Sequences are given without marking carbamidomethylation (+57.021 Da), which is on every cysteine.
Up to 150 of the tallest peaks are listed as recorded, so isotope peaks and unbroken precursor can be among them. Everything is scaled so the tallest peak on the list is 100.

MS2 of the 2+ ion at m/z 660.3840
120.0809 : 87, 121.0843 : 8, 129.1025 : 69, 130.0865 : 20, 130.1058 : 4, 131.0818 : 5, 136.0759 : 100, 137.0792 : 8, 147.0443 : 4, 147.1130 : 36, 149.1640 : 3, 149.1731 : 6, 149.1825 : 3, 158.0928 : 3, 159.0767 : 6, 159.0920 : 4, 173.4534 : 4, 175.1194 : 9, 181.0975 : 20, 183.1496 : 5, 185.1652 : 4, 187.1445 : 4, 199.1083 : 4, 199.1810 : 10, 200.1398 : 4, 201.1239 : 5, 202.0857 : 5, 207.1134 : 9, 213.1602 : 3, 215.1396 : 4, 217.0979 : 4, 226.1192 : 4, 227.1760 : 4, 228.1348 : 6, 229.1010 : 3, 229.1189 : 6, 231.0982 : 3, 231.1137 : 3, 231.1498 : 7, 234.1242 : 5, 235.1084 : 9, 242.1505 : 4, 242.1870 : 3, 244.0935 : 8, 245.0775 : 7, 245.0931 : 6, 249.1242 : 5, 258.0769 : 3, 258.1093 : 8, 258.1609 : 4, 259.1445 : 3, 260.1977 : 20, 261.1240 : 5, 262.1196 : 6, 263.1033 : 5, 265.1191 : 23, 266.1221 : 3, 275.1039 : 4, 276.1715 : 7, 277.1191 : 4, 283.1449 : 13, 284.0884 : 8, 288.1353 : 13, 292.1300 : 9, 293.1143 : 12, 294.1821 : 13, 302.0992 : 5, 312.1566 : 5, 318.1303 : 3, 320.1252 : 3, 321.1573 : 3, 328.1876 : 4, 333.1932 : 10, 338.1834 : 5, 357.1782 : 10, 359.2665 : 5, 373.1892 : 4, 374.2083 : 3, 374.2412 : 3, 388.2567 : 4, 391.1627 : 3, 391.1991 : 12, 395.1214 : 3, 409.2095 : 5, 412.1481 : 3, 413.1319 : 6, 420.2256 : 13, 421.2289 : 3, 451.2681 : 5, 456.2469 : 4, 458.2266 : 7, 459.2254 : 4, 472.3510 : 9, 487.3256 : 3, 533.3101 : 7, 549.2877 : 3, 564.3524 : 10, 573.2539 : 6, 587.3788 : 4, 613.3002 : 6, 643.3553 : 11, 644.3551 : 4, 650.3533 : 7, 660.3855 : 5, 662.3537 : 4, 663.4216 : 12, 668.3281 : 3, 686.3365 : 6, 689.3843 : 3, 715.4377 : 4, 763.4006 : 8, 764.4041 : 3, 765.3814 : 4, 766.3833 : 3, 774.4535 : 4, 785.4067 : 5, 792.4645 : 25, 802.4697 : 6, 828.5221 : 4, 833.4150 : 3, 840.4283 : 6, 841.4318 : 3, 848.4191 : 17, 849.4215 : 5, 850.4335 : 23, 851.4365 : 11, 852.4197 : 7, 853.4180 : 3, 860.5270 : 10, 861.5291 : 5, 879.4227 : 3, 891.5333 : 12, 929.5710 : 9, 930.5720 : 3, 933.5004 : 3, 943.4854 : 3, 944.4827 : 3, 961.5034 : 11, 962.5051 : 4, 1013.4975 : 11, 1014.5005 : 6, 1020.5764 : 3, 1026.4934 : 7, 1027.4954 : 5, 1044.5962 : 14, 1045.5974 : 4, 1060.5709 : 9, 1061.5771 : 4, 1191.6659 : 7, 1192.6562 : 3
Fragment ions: 120.0809 imm. F; 121.0843 imm. F M+1; 129.1025 y(1)-H2O; 130.0865 y(1)-NH3; 130.1058 y(1)-H2O M+1; 147.1130 y(1); 242.1870 y(2)-H2O; 258.1609 b(2)-H2O; 259.1445 b(2)-NH3; 260.1977 y(2); 276.1715 b(2); 328.1876 DLV internal; 357.1782 LQD internal; 359.2665 y(3); 373.1892 b(3)-H2O; 391.1991 b(3); 456.2469 QDLV internal; 458.2266 N(+0.98)TLQ internal; 459.2254 N(+0.98)TLQ internal M+1; 472.3510 y(4); 587.3788 y(5); 660.3855 prec^2; 715.4377 y(6); 828.5221 y(7); 848.4191 b(7); 849.4215 b(7) M+1; 929.5710 y(8); 930.5720 y(8) M+1; 943.4854 b(8)-H2O; 944.4827 b(8)-NH3; 961.5034 b(8); 962.5051 b(8) M+1; 1044.5962 y(9); 1045.5974 y(9) M+1; 1060.5709 b(9); 1061.5771 b(9) M+1; 1191.6659 y(10)
Putative IDs:
#1 KFN(+0.98)TLQDLVIK [near certain]
Calculated mass: 1318.7497 Da | Precursor error: +2.9 ppm | Explained intensity: 35% | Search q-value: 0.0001 | Source protein: Putative dipeptidase (pepD2, D5RFX7) | Protein positions: 194-204 | Observed mass: 1318.753 Da

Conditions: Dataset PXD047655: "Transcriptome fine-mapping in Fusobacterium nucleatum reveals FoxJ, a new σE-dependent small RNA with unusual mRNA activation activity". The biological material was derived from Fusobacterium nucleatum subsp. nucleatum ATCC 23726. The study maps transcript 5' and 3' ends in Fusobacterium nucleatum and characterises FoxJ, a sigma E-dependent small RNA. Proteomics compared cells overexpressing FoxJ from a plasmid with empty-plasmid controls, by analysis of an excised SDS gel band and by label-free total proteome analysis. Recorded for this sample: strain: ATCC 23726; material: cells; genome: NZ_CP028109.1. Protease for the digest: trypsin. Spectra from Orbitrap Fusion, fragmentation method HCD.